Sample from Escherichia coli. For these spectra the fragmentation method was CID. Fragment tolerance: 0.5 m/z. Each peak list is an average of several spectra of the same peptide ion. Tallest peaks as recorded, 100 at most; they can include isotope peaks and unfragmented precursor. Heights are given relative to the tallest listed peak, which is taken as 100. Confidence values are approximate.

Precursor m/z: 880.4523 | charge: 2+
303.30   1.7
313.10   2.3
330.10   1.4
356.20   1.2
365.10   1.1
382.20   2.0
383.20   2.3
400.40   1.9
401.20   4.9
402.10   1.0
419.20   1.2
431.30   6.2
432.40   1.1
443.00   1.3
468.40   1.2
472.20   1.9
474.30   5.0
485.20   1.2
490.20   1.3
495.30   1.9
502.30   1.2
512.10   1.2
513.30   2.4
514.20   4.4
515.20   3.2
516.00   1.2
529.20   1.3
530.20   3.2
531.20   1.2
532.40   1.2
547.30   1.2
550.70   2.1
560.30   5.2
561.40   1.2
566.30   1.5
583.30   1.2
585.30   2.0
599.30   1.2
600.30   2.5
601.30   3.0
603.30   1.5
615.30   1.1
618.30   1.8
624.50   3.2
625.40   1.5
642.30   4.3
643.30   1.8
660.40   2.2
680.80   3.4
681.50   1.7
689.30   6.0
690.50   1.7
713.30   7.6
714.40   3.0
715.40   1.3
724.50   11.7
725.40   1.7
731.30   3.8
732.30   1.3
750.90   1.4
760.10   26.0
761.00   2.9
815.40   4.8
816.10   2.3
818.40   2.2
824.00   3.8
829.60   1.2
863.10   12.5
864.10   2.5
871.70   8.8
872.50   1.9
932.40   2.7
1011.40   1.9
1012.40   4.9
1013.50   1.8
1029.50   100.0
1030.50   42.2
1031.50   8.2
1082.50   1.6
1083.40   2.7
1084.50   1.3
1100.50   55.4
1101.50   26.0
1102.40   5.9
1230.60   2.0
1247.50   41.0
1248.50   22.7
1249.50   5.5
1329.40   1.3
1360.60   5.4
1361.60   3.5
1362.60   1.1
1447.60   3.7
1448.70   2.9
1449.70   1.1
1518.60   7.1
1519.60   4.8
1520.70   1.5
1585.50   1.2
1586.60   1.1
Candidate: IQASLFAPNEEEKQR
How sure: 99%
Modified residues: none | Formula: C76H122N22O26 | Calculated mass: 1758.8901 Da | Share of listed intensity explained: 76% | Cleavages seen: 12 of 14 | Protein's organism: Escherichia coli
Matched peaks:
y3: 431.30
y4: 560.30
y5: 689.30
y6: 818.40
y7: 932.40
y8: 1029.50
y9: 1100.50
y9²⁺: 550.70
y10: 1247.50
y10²⁺: 624.50
y11: 1360.60
y11²⁺: 680.80
y12: 1447.60
y12²⁺: 724.50
y13: 1518.60
y13²⁺: 760.10
y14²⁺: 824.00
b3: 313.10
b5: 513.30
b6: 660.40
b7: 731.30
y8-NH3: 1012.40
y9-NH3: 1083.40
y10-NH3: 1230.60
b4-H2O: 382.20
b4-NH3: 383.20
b6-H2O: 642.30
b7-H2O: 713.30
p-H2O²⁺: 871.70
y3 isotope: 432.40
y4 isotope: 561.40
b7 isotope: 732.30
y8-NH3 isotope: 1013.50
y8 isotope: 1030.50
y9-NH3 isotope: 1084.50
y9 isotope: 1101.50
y10 isotope: 1248.50
y11 isotope: 1361.60
y12 isotope: 1448.70
y13 isotope: 1519.60